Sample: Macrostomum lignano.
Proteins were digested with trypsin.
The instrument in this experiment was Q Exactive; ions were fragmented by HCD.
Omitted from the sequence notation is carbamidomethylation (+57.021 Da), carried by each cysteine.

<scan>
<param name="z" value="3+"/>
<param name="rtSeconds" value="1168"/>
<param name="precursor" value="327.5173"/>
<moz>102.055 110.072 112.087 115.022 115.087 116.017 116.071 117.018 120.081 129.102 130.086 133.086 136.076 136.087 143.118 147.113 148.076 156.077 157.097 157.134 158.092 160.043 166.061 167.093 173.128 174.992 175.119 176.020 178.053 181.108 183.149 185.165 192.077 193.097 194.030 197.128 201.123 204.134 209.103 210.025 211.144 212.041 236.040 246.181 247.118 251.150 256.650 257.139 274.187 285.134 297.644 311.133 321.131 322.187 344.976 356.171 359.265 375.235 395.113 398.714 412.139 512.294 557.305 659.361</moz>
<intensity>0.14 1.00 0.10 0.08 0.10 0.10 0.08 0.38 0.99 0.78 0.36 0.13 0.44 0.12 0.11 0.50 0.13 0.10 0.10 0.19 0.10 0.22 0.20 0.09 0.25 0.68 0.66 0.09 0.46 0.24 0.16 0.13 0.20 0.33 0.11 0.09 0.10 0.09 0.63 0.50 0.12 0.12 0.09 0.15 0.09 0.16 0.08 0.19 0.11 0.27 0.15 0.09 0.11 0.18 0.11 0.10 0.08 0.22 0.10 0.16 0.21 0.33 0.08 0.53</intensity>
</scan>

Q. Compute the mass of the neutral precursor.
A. A neutral mass of 979.530 Da follows from (m/z − 1.00728) × 3.

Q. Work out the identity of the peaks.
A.
imm(H) 110.072
imm(R-NH3) 112.087
imm(F) 120.081
a2 157.134
y1-NH3 158.092
y1 175.119
y4++ 256.650
y2 274.187
b3 322.187
AHF internal 356.171
y3 375.235
y6++ 398.714
y4 512.294
y5 659.361

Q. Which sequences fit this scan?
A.
1. LAHFHTVR (confidence 99%)

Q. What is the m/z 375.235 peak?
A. m/z 375.235 is identified as y3, representing the last 3 residues (TVR), charge 1+.

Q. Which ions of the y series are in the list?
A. y1, y2, y3, y4, y5 and y6.

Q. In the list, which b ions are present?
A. b3.

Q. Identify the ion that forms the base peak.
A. m/z 110.072 corresponds to imm(H), i.e. the immonium ion of histidine.